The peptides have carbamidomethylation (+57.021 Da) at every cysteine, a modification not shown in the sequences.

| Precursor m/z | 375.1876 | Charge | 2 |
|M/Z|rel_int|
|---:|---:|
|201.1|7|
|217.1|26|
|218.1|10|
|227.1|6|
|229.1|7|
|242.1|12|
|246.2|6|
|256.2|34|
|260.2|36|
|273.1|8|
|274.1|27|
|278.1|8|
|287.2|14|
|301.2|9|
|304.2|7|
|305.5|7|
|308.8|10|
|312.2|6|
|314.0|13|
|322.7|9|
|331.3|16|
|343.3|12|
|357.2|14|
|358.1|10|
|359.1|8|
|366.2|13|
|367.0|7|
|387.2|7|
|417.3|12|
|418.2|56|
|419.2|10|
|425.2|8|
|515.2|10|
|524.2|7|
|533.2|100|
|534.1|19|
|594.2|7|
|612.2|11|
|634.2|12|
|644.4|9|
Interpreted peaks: 260.2 is y(2) +LK, 331.3 is y(3) +A, 418.2 is y(4) +S, 533.2 is y(5) +D, 634.2 is y(6) +T, 217.1 is b(2) +DT, 242.1 is y(2)-H2O, 515.2 is y(5)-H2O, 304.2 is a(3), 366.2 is prec-H2O++, 534.1 is y(5) M+1
Ranked matches:
* DTDSALK: 0.99
Modified residues: none | Cleavages seen: 5 of 6 | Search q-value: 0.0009 | Taxon: Bacillus subtilis | Neutral mass: 748.361 Da | Order not fixed by the main ion series: L6-K7

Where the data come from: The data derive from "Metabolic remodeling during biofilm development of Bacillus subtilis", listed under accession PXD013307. Source species: Bacillus subtilis subsp. subtilis NCIB 3610 = ATCC 6051 = DSM 10. Experimental condition: strain: NCIB 3610; material: pellicle biofilm cells; time: 28 h. Digestion was done with trypsin. Fragmentation | HCD. The fragment scans are low resolution (about ±0.5 m/z).